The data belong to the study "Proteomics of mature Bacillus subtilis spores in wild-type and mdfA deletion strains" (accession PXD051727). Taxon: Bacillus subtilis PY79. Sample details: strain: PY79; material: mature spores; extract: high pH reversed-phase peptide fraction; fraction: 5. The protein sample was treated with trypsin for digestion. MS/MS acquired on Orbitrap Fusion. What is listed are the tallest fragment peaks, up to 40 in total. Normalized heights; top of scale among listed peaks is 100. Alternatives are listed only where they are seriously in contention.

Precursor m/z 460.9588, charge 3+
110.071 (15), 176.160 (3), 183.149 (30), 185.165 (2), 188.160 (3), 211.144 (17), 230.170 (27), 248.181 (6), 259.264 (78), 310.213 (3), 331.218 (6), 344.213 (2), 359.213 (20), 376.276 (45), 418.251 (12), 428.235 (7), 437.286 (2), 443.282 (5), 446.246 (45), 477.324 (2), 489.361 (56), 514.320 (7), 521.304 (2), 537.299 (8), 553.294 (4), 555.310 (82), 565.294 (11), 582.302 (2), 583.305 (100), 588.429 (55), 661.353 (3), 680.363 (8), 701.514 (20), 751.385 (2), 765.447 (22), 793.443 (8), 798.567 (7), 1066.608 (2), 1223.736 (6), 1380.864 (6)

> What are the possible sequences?
[TMT6plex]-ESHPLVLK[TMT6plex], probability 0.99

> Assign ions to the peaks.
y1 at 376.276, y2 at 489.361, y3 at 588.429, y4 at 701.514, y5 at 798.567, b1 at 359.213, b2 at 446.246, b3 at 583.305, b4 at 680.363, b5 at 793.443, b2-H2O at 428.235, b3-H2O at 565.294, a1 at 331.218, a2 at 418.251, a3 at 555.310, a5 at 765.447, p at 1380.864, internal-PL-CO at 183.149, internal-PL at 211.144, internal-PLV at 310.213, imm. H at 110.071, intact tag at 230.170

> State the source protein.
Putative phosphoesterase YjcG (yjcG, O31629), residues 61 to 68.

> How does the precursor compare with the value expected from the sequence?
With a calculated m/z of 460.9587, the error comes to +0.2 ppm.

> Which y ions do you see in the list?
y1, y2, y3, y4 and y5.

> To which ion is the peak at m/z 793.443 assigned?
The m/z 793.443 peak is b5, meaning the first 5 residues (ESHPL), charge 1+.